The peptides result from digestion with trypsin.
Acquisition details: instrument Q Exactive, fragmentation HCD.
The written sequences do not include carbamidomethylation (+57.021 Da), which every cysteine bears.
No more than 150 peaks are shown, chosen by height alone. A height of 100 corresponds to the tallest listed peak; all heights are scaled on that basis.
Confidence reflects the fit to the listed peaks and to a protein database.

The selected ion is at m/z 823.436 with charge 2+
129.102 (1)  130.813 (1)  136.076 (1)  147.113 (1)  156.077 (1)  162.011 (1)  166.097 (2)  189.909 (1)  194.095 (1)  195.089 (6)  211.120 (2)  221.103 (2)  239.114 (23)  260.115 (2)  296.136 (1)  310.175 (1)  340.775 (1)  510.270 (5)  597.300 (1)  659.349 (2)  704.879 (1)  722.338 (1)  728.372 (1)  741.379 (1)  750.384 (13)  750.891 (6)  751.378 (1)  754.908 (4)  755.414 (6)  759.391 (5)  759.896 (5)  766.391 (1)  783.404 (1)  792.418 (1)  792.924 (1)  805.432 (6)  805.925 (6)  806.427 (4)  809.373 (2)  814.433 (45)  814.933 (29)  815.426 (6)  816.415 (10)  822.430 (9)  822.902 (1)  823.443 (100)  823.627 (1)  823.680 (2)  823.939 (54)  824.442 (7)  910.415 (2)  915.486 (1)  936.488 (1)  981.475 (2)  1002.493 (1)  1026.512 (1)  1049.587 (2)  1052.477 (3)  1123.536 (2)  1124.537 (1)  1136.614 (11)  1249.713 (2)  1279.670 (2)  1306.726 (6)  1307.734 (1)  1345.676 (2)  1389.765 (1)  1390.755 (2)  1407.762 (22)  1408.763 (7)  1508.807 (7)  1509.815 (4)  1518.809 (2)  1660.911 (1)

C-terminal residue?
Residue: lysine (K).

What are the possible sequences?
HTTGLSLNNERLYK (confidence 0.99)

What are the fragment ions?
y1-H2O = 129.102, Imm-Y = 136.076, y1 = 147.113, a2 = 211.120, b2-H2O = 221.103, b2 = 239.114, y2 = 310.175, b5 = 510.270, b6 = 597.300, b13-H2O²⁺ = 741.379, b13²⁺ = 750.384, b13²⁺ M+1 = 750.891, y13²⁺ = 754.908, y13²⁺ M+1 = 755.414, y6-NH3 = 805.432, precursor-H2O²⁺ = 814.433, precursor-H2O²⁺ M+1 = 814.933, precursor²⁺ = 823.443, precursor²⁺ M+1 = 823.939, precursor²⁺ M+2 = 824.442, y7 = 936.488, y8 = 1049.587, y9 = 1136.614, y10 = 1249.713, y11 = 1306.726, y11 M+1 = 1307.734, y12-H2O = 1389.765, y12-NH3 = 1390.755, y12 = 1407.762, y12 M+1 = 1408.763, y13 = 1508.807, y13 M+1 = 1509.815

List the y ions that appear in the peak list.
y1, y2, y7, y8, y9, y10, y11, y12 and y13.

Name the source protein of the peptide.
Microsomal triglyceride transfer protein large subunit (Mttp, O08601), residues 22 to 35.